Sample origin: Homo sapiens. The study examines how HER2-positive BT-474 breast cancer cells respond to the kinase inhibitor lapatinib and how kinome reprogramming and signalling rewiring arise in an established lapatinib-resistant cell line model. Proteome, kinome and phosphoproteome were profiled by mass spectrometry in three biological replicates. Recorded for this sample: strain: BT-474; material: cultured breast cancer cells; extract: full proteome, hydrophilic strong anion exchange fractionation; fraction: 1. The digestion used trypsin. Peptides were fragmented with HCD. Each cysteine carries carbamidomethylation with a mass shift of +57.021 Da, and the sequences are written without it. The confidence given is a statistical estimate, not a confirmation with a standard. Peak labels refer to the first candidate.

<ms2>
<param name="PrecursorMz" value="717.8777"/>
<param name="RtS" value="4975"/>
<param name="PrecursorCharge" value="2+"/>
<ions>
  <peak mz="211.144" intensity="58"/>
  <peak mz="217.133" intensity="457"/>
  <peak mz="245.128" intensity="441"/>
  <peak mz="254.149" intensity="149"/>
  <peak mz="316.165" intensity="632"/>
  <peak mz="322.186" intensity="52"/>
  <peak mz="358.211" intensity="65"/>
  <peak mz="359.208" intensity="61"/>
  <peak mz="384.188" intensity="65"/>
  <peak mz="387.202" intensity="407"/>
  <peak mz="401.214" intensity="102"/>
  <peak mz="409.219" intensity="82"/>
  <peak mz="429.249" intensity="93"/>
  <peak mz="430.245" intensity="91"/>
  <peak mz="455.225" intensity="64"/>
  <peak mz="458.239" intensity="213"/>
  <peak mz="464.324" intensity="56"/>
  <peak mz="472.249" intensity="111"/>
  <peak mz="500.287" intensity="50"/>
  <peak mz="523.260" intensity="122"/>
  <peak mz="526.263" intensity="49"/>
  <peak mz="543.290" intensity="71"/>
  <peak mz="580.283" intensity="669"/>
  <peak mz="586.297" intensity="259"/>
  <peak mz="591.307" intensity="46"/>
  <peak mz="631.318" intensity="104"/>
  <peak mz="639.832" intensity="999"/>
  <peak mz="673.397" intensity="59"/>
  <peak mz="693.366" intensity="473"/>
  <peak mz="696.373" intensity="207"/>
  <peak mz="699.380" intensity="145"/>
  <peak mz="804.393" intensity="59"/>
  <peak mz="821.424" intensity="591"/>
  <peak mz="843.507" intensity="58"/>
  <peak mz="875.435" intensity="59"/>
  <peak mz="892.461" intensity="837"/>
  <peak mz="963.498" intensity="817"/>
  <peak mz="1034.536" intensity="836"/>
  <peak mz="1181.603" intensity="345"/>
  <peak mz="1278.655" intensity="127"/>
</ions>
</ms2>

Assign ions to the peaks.
internal PF-CO at 217.133, internal PF at 245.128, b2 at 254.149, internal PFA at 316.165, y2 at 322.186, internal PFAA at 387.202, b3 at 401.214, y3 at 409.219, internal PFAAA at 458.239, b4 at 472.249, y4 at 523.260, b5 at 543.290, y5 at 580.283, internal PFAAAQ at 586.297, y11(2+) at 591.307, y12-NH3(2+) at 631.318, y12(2+) at 639.832, y6 at 693.366, y7-NH3 at 804.393, y7 at 821.424, y8-NH3 at 875.435, y8 at 892.461, y9 at 963.498, y10 at 1034.536, y11 at 1181.603, y12 at 1278.655

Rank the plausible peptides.
  (+43.01)-LPFAAAQIGNSFR 99%

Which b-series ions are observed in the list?
b2, b3, b4 and b5.

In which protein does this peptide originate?
Glycine--tRNA ligase (GARS1, P41250), residues 319 to 331.

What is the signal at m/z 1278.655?
mz=1278.655; ion=y12; description=the last 12 residues (PFAAAQIGNSFR), charge 1+